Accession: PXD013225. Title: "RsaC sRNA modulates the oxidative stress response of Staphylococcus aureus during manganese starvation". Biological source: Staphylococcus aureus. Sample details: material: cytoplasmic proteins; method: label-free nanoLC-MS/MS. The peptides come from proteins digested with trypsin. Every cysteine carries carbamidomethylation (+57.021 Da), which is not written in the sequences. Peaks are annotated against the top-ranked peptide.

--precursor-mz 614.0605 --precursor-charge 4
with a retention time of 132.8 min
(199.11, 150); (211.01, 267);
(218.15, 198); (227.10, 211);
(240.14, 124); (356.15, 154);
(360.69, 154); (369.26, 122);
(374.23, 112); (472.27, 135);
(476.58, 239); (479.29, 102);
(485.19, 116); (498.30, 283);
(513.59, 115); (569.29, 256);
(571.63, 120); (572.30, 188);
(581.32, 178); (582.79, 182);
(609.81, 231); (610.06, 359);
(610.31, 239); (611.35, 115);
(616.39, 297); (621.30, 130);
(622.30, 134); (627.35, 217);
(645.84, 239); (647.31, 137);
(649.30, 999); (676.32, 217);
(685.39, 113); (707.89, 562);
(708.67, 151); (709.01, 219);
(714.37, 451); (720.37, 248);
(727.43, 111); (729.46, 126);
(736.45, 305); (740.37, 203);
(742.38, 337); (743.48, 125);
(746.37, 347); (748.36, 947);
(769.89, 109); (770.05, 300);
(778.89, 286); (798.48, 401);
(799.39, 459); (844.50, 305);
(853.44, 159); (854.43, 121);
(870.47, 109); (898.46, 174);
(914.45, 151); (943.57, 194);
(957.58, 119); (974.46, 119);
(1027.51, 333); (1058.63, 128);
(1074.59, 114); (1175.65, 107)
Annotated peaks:
616.39: y6+
729.46: y7+
844.50: y8+
957.58: y9+
479.29: y9++
1058.63: y10+
611.35: y11++
853.44: y15++
569.29: y15+++
649.30: b5+
748.36: b6+
974.46: b8+
621.30: a5+
720.37: a6+
609.81: precursor-NH3++++
356.15: int(PEE)
485.19: int(PEEE)
610.06: precursor-NH3++++ iso1
610.31: precursor-NH3++++ iso2
Likeliest peptide: SFREEVPEEEYTIDIGKANVK [90%]
Formula: C108H169N27O38
Mass error: +0.3 ppm
Backbone bonds with an ion: 9 of 20
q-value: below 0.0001
Stretches of unproven order: S1-E5, P7-E8, G16-K21